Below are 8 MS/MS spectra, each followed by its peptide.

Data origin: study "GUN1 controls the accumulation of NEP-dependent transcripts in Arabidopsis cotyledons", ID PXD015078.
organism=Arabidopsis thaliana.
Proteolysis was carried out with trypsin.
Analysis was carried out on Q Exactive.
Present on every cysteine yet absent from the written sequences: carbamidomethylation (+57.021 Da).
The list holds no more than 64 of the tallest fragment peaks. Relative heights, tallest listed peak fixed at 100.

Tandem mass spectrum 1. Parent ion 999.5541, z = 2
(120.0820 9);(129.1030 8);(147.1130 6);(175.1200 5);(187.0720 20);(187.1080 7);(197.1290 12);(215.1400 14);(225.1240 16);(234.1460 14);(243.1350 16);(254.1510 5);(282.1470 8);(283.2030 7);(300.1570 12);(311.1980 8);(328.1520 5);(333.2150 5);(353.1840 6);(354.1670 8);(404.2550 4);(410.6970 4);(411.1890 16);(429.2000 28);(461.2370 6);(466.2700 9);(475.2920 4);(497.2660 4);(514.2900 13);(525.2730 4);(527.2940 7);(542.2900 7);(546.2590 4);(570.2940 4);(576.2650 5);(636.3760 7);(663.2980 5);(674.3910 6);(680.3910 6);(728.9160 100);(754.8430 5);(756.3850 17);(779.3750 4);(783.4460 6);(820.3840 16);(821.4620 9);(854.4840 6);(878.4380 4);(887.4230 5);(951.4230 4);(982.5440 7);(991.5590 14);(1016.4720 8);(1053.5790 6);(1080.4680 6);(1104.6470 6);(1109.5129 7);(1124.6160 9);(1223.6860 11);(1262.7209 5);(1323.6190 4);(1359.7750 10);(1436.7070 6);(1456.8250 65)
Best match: EIEGLPPSALGLFAQAAVSK, very strong
Mods: none
Residues whose order the peaks leave open: E1-I2, E3-G4, S8-A9, G11-L12, A14-Q15
Marked peaks: 147.1130 is y1+; 234.1460 is y2+; 333.2150 is y3+; 404.2550 is y4+; 475.2920 is y5+; 674.3910 is y7+; 821.4620 is y8+; 991.5590 is y10+; 1104.6470 is y11+; 1262.7209 is y13+; 1359.7750 is y14+; 680.3910 is y14++; 1456.8250 is y15+; 728.9160 is y15++; 243.1350 is b2+; 429.2000 is b4+; 542.2900 is b5+; 129.1030 is y1-H2O+; 225.1240 is b2-H2O+; 354.1670 is b3-H2O+; 411.1890 is b4-H2O+; 215.1400 is a2+; 514.2900 is a5+; 187.0720 is internal-EG; 187.1080 is internal-VS; 282.1470 is internal-PPS; 300.1570 is internal-IEG; 353.1840 is internal-PPSA; 466.2700 is internal-PPSAL; 120.0820 is imm(F)

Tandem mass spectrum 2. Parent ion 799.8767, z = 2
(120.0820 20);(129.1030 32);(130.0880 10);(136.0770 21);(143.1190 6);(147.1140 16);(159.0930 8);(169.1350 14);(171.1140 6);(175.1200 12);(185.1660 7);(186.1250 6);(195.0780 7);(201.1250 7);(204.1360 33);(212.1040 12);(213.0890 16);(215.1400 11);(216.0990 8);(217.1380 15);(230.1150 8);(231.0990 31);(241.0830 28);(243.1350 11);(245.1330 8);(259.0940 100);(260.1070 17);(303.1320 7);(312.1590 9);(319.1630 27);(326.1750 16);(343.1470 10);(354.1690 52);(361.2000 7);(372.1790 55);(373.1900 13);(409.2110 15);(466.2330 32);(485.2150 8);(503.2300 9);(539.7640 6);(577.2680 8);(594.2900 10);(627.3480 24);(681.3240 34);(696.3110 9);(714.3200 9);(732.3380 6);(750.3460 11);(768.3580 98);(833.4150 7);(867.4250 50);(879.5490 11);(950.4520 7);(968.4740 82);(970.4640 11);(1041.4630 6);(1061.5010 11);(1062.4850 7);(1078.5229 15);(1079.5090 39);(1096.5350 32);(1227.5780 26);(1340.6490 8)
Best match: EELMQTVSSQFDGK, very strong
Mods: none
Residues whose order the peaks leave open: none
Marked peaks: 147.1140 is y1+; 204.1360 is y2+; 319.1630 is y3+; 466.2330 is y4+; 594.2900 is y5+; 681.3240 is y6+; 768.3580 is y7+; 867.4250 is y8+; 968.4740 is y9+; 1096.5350 is y10+; 1227.5780 is y11+; 1340.6490 is y12+; 259.0940 is b2+; 372.1790 is b3+; 129.1030 is y1-H2O+; 130.0880 is y1-NH3+; 186.1250 is y2-H2O+; 577.2680 is y5-NH3+; 750.3460 is y7-H2O+; 1078.5229 is y10-H2O+; 1079.5090 is y10-NH3+; 539.7640 is y10-H2O++; 241.0830 is b2-H2O+; 354.1690 is b3-H2O+; 714.3200 is b6-H2O+; 231.0990 is a2+; 201.1250 is internal-TV; 212.1040 is internal-QT-H2O; 215.1400 is internal-EL-CO; 216.0990 is internal-SQ; 217.1380 is internal-LM-CO; 230.1150 is internal-QT; 243.1350 is internal-EL; 245.1330 is internal-LM; 260.1070 is internal-MQ; 303.1320 is internal-SSQ; 373.1900 is internal-LMQ; 120.0820 is imm(F)

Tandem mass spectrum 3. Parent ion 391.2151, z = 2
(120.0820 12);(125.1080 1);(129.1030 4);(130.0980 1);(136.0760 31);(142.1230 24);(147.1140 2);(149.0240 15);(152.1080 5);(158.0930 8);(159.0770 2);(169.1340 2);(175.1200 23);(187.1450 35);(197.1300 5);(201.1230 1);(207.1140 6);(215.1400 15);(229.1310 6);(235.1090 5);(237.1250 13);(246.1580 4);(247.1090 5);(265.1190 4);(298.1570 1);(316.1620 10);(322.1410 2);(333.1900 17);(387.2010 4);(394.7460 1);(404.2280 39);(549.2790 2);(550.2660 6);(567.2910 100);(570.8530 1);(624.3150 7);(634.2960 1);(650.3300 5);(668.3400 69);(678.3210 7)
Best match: ITYASAR, very strong
Mods: none
Residues whose order the peaks leave open: none
Marked peaks: 175.1200 is y1+; 246.1580 is y2+; 333.1900 is y3+; 404.2280 is y4+; 567.2910 is y5+; 668.3400 is y6+; 215.1400 is b2+; 158.0930 is y1-NH3+; 229.1310 is y2-NH3+; 316.1620 is y3-NH3+; 387.2010 is y4-NH3+; 549.2790 is y5-H2O+; 550.2660 is y5-NH3+; 650.3300 is y6-H2O+; 197.1300 is b2-H2O+; 187.1450 is a2+; 159.0770 is internal-AS; 207.1140 is internal-YA-CO; 235.1090 is internal-YA; 237.1250 is internal-TY-CO; 247.1090 is internal-TY-H2O; 265.1190 is internal-TY; 322.1410 is internal-YAS; 136.0760 is imm(Y)

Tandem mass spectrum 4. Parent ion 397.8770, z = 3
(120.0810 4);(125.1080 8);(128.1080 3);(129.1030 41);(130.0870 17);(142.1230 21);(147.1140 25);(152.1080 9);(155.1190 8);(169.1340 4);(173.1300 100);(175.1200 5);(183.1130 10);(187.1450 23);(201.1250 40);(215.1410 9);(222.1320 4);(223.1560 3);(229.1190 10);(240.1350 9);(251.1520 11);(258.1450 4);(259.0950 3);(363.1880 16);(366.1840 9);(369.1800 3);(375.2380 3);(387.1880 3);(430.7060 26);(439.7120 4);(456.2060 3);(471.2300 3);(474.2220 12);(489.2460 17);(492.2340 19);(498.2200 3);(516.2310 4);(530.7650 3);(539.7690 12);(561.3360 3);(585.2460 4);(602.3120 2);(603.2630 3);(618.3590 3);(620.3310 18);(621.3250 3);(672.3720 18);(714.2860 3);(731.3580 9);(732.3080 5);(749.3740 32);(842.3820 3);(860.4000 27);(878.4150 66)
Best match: LTVEEKESEK, very strong
Mods: none
Residues whose order the peaks leave open: S8-E9
Marked peaks: 147.1140 is y1+; 363.1880 is y3+; 492.2340 is y4+; 620.3310 is y5+; 749.3740 is y6+; 878.4150 is y7+; 439.7120 is y7++; 489.2460 is y8++; 539.7690 is y9++; 215.1410 is b2+; 129.1030 is y1-H2O+; 130.0870 is y1-NH3+; 258.1450 is y2-H2O+; 474.2220 is y4-H2O+; 731.3580 is y6-H2O+; 366.1840 is y6-H2O++; 860.4000 is y7-H2O+; 430.7060 is y7-H2O++; 530.7650 is y9-H2O++; 187.1450 is a2+; 173.1300 is internal-TV-CO; 183.1130 is internal-TV-H2O; 201.1250 is internal-TV; 229.1190 is internal-VE; 259.0950 is internal-EE; 369.1800 is internal-EEK-H2O; 387.1880 is internal-EEK; 516.2310 is internal-EEKE

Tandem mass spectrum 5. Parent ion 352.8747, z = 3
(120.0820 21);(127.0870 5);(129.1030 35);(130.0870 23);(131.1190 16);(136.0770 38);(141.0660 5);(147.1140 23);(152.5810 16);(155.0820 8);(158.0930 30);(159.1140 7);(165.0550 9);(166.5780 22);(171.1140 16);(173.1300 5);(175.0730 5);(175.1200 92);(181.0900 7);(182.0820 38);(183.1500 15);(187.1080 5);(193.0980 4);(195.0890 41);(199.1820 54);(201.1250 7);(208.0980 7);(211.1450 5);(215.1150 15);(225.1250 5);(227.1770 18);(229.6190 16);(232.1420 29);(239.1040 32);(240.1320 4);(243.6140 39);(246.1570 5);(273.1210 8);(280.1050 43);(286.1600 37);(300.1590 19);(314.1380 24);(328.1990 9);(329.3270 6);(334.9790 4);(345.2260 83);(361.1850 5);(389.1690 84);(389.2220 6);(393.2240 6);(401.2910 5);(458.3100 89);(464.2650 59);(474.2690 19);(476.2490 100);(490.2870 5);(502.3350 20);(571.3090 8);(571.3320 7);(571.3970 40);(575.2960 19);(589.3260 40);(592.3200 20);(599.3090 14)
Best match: HGHGPLLLGR, very strong
Mods: none
Residues whose order the peaks leave open: H1-G2
Marked peaks: 175.1200 is y1+; 232.1420 is y2+; 345.2260 is y3+; 458.3100 is y4+; 571.3970 is y5+; 195.0890 is b2+; 166.5780 is b3++; 389.1690 is b4+; 243.6140 is b5++; 599.3090 is b6+; 300.1590 is b6++; 158.0930 is y1-NH3+; 215.1150 is y2-NH3+; 328.1990 is y3-NH3+; 314.1380 is b3-H2O+; 127.0870 is internal-GP-CO; 155.0820 is internal-GP; 171.1140 is internal-LG; 183.1500 is internal-PL-CO; 199.1820 is internal-LL-CO; 211.1450 is internal-PL; 227.1770 is internal-LL

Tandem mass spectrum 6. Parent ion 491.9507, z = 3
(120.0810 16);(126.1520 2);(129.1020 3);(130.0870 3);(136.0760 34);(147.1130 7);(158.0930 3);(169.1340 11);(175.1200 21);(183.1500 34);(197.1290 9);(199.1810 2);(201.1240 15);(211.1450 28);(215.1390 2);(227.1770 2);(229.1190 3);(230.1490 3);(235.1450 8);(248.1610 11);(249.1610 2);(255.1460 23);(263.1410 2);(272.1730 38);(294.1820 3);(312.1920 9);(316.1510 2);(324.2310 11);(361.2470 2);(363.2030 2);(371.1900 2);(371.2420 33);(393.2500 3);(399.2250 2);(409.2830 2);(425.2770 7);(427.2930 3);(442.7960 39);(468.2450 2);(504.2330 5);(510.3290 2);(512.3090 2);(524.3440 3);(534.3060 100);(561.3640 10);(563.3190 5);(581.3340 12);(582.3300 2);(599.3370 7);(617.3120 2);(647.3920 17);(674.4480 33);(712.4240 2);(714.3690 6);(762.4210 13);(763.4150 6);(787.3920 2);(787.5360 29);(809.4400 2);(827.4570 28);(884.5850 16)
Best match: LPITSSLDIYVPR, very strong
Mods: none
Residues whose order the peaks leave open: L1-P2
Marked peaks: 175.1200 is y1+; 272.1730 is y2+; 371.2420 is y3+; 534.3060 is y4+; 647.3920 is y5+; 762.4210 is y6+; 211.1450 is b2+; 324.2310 is b3+; 425.2770 is b4+; 512.3090 is b5+; 599.3370 is b6+; 712.4240 is b7+; 827.4570 is b8+; 158.0930 is y1-NH3+; 255.1460 is y2-NH3+; 581.3340 is b6-H2O+; 809.4400 is b8-H2O+; 183.1500 is a2+; 169.1340 is internal-VP-CO; 197.1290 is internal-VP; 201.1240 is internal-SL; 215.1390 is internal-IT; 229.1190 is internal-LD; 235.1450 is internal-YV-CO; 263.1410 is internal-YV; 294.1820 is internal-PIT-H2O; 312.1920 is internal-PIT; 316.1510 is internal-SLD; 399.2250 is internal-PITS; 136.0760 is imm(Y)

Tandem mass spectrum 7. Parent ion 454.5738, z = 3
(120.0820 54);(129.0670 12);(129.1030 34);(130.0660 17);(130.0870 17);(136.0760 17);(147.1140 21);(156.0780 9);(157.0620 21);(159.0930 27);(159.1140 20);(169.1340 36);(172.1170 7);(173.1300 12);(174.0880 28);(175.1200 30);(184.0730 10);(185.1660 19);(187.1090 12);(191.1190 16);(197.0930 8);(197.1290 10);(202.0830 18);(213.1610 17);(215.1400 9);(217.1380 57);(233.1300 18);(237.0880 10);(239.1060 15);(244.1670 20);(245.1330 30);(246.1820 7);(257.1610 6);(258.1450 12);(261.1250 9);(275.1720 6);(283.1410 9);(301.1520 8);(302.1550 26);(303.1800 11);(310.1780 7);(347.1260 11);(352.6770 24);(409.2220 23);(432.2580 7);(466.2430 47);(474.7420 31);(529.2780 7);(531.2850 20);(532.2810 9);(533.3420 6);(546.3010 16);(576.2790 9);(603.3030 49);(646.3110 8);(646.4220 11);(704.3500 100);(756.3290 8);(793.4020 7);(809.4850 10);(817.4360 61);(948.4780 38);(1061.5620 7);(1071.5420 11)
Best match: NSVLMITHYQR, very strong
Mods: none
Residues whose order the peaks leave open: N1-S2
Marked peaks: 175.1200 is y1+; 303.1800 is y2+; 466.2430 is y3+; 603.3030 is y4+; 302.1550 is y4++; 704.3500 is y5+; 352.6770 is y5++; 817.4360 is y6+; 409.2220 is y6++; 948.4780 is y7+; 474.7420 is y7++; 1061.5620 is y8+; 531.2850 is y8++; 202.0830 is b2+; 301.1520 is b3+; 184.0730 is b2-H2O+; 283.1410 is b3-H2O+; 174.0880 is a2+; 159.1140 is internal-SV-CO; 185.1660 is internal-VL-CO; 187.1090 is internal-SV; 197.1290 is internal-IT-H2O; 213.1610 is internal-VL; 215.1400 is internal-IT; 217.1380 is internal-LM-CO; 245.1330 is internal-LM; 136.0760 is imm(Y)

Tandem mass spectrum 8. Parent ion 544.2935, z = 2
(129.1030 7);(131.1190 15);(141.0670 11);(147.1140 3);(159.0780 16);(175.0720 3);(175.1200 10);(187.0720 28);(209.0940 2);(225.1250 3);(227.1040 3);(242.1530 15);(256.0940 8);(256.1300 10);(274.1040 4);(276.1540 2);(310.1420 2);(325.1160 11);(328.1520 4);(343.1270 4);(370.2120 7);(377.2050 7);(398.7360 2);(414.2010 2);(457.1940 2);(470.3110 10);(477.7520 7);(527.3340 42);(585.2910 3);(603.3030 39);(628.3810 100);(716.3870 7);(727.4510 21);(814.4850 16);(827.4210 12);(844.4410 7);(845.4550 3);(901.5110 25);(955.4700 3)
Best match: GESSVTGPVVR, very strong
Mods: none
Residues whose order the peaks leave open: G1-E2, P8-V10
Marked peaks: 175.1200 is y1+; 470.3110 is y4+; 527.3340 is y5+; 628.3810 is y6+; 727.4510 is y7+; 814.4850 is y8+; 901.5110 is y9+; 187.0720 is b2+; 274.1040 is b3+; 398.7360 is y8-H2O++; 256.0940 is b3-H2O+; 343.1270 is b4-H2O+; 159.0780 is a2+; 175.0720 is internal-SS; 256.1300 is internal-TGP